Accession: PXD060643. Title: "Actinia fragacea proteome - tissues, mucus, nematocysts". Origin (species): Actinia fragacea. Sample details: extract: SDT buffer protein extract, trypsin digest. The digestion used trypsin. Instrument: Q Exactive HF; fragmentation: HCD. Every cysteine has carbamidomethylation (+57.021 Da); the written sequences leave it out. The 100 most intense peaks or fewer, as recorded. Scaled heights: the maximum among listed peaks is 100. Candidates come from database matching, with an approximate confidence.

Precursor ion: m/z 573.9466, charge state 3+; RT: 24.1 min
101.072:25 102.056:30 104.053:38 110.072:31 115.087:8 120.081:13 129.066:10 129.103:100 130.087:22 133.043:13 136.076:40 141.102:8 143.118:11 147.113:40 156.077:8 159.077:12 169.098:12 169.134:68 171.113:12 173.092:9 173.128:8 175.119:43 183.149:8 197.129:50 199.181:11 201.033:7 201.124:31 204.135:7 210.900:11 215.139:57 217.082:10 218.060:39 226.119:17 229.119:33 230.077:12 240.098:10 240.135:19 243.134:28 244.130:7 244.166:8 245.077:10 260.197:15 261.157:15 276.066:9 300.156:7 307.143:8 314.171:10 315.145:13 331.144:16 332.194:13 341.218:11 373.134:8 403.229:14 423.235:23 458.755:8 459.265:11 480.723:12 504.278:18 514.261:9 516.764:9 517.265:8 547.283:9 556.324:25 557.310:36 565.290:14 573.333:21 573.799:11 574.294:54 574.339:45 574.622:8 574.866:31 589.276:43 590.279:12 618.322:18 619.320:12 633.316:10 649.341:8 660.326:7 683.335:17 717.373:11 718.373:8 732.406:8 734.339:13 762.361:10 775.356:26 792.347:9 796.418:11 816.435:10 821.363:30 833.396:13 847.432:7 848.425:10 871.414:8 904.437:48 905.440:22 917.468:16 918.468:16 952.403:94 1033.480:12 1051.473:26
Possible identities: {"EINKTDLMDEQAANK": "very high"}
Mods: none; Calculated monoisotopic mass: 1718.8145 Da; Share of listed intensity explained: 23%; Bond coverage: 7 of 14; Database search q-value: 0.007; Precursor neutral mass: 1718.818 Da; Order taken from the database: E1-I2, N3-M8, E10-Q11
Peak annotations: y(1)-H2O = 129.103; a(2) = 215.139; y(1) = 147.113; immonium M = 104.053; a(1) = 102.056; b(2) = 243.134; y(7) = 775.356; immonium Q = 101.072; y(1)-NH3 = 130.087; b(6)-H2O = 683.335; y(2) = 261.157; y(4) = 403.229; y(3) = 332.194; b(7)-H2O = 796.418; y(5)-NH3 = 514.261; y(2)-NH3 = 244.130; y(6) = 660.326